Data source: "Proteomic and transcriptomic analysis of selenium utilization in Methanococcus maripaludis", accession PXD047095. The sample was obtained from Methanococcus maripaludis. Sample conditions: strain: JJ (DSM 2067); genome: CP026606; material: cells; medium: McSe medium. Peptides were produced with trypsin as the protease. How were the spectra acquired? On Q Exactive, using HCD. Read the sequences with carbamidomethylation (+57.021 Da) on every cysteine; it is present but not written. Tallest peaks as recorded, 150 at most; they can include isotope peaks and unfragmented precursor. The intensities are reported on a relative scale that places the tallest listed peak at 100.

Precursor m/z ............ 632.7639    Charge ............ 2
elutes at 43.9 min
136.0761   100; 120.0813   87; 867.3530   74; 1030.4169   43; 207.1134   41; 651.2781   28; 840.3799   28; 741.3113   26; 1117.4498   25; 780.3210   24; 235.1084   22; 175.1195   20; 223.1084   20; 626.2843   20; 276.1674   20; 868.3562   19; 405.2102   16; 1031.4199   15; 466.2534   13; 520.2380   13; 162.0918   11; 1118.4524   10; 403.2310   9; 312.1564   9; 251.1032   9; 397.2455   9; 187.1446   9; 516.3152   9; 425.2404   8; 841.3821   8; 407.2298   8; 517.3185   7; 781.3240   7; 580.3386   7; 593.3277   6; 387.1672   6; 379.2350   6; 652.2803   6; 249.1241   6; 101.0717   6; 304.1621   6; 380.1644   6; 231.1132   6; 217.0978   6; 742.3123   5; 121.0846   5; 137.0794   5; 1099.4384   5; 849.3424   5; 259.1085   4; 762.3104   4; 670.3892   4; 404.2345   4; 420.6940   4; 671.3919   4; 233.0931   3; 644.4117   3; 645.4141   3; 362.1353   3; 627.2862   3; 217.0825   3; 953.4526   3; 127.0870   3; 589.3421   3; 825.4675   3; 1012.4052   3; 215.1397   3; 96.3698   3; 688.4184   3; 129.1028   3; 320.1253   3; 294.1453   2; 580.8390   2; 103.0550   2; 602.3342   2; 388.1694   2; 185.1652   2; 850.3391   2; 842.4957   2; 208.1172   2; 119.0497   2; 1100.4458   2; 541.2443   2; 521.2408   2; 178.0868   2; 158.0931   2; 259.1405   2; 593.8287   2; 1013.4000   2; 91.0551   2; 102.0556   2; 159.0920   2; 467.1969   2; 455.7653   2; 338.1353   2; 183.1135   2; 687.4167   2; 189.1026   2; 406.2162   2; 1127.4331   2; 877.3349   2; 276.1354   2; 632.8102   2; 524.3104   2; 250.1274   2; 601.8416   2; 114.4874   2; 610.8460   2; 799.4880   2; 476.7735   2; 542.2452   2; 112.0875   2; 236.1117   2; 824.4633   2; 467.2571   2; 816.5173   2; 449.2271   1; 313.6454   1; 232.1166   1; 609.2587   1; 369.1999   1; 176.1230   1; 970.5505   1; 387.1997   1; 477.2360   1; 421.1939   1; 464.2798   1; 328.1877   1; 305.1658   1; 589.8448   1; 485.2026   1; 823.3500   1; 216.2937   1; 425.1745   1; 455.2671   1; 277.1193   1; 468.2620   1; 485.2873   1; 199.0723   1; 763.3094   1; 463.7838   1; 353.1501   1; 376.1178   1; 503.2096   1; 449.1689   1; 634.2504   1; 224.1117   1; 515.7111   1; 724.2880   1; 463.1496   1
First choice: FSYSEMDETR [very high]
Modified residues: none | Calculated mass: 1263.5078 Da | Mass error: +4.3 ppm | Cleavages seen: 9 of 9 | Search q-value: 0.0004 | Protein match: Isoleucine--tRNA ligase (ileS, Q6LX78) | Organism: Methanococcus maripaludis | Stretches of unproven order: none
Labelled peaks: 136.08 immonium Y, 120.08 immonium F, 867.35 y7, 1030.42 y8, 207.11 a2, 651.28 y5, 1117.45 y9, 780.32 y6, 235.11 b2, 175.12 y1, 223.11 SY-CO internal, 276.17 y2, 868.36 y7 iso1, 405.21 y3, 1031.42 y8 iso1, 520.24 y4, 1118.45 y9 iso1, 251.10 SY internal, 781.32 y6 iso1, 652.28 y5 iso1, 380.16 b3-H2O, 217.10 b2-H2O, 121.08 immonium F iso1, 137.08 immonium Y iso1, 1099.44 y9-H2O, 849.34 y7-H2O, 762.31 y6-H2O, 233.09 SY-H2O internal, 217.08 SE internal, 1012.41 y8-H2O, 320.13 SYS-H2O internal, 850.34 y7-H2O iso1, 208.12 a2 iso1, 1100.45 y9-H2O iso1, 521.24 y4 iso1, 158.09 y1-NH3, 259.14 y2-NH3, 1013.40 y8-H2O iso1, 102.06 immonium E, 467.20 b4-H2O, 338.14 SYS internal, 406.22 y3 iso1, 112.09 immonium R-NH3, 236.11 b2 iso1, 176.12 y1 iso1, 387.20 y3-H2O, 485.20 b4, 425.17 y7-H2O²⁺, 199.07 SE-H2O internal, 763.31 y6-H2O iso1, 376.12 EMD internal, 503.21 y4-NH3, 224.11 SY-CO internal iso1, 515.71 y8²⁺, 463.15 SEMD internal